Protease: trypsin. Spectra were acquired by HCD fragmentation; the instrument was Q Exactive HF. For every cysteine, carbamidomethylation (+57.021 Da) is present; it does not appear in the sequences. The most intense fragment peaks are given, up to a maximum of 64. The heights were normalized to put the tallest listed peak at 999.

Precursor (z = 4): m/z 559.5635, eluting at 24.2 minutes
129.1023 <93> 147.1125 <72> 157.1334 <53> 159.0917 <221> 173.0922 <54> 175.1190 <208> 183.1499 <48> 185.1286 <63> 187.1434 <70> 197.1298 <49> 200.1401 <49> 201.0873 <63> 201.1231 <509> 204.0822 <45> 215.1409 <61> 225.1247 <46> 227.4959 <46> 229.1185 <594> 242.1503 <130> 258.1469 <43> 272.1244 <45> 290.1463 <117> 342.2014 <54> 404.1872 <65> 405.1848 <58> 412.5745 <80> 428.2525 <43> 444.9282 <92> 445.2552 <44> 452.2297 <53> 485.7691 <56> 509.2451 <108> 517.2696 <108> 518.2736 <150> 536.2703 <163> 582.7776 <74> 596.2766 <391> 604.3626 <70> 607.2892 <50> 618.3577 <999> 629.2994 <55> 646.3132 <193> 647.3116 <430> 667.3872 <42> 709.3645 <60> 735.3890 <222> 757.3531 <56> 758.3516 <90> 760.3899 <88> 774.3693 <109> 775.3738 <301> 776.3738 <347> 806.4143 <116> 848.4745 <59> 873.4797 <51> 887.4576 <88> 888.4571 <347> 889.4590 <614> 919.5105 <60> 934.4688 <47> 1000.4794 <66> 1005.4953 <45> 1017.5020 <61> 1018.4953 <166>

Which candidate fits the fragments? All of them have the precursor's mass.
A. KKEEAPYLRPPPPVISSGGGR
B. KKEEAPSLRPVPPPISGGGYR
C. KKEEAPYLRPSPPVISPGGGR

B.

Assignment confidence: 0.99
Peaks accounted for: 618.3577 -> b11^2+, 596.2766 -> y6, 175.1190 -> y1, 806.4143 -> y8, 509.2451 -> y5, 129.1023 -> b2^2+, 444.9282 -> b12^3+, 412.5745 -> b11^3+, 709.3645 -> y7, 452.2297 -> y4, 258.1469 -> b4^2+